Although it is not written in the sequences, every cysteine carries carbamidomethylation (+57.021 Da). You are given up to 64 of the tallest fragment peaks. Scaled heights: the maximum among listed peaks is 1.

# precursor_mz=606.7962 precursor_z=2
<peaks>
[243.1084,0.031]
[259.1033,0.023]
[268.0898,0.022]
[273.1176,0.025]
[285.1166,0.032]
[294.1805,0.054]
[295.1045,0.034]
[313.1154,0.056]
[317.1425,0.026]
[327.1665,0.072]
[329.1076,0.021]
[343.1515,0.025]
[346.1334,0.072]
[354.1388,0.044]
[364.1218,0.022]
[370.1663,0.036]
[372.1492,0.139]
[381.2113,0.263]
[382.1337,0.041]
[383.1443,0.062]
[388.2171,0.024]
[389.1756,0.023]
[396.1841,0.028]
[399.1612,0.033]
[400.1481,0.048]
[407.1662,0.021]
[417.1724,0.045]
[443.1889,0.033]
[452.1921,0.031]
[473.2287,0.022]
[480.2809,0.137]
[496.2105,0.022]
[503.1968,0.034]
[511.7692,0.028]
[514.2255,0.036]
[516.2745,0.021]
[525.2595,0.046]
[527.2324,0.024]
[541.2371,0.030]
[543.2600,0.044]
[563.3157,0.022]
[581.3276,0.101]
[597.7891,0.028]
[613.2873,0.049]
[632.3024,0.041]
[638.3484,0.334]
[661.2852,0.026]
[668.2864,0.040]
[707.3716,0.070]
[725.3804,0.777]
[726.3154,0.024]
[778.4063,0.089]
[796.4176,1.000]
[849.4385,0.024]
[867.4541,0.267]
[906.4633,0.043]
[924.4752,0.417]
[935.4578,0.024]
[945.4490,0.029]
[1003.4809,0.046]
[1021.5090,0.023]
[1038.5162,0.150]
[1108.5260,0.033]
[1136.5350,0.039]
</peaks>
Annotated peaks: 294.1805 y(2) +FK | 381.2113 y(3) +S | 480.2809 y(4) +V | 581.3276 y(5) +T | 638.3484 y(6) +G | 725.3804 y(7) +S | 796.4176 y(8) +A | 867.4541 y(9) +A | 924.4752 y(10) +G | 1038.5162 y(11) +N | 346.1334 b(4) | 417.1724 b(5) +A | 563.3157 y(5)-H2O | 707.3716 y(7)-H2O | 778.4063 y(8)-H2O | 849.4385 y(9)-H2O | 906.4633 y(10)-H2O | 1108.5260 y(12)-NH3 | 329.1076 b(4)-NH3 | 399.1612 b(5)-H2O | 400.1481 b(5)-NH3 | 389.1756 a(5) | 597.7891 prec-H2O++ | 243.1084 NGA internal | 259.1033 SNG internal | 317.1425 ASGT internal
Best hit: SSNGAASGTVSFK
Estimated confidence: 99%
Chemical formula: C50H81N15O20
Theoretical neutral mass: 1211.5782 Da
Cleavages seen: 10 of 12
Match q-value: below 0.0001
Order not fixed by the main ion series: F12-K13

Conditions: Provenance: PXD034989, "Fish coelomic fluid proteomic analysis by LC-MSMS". The peptides come from proteins digested with trypsin. Data were collected on timsTOF Pro.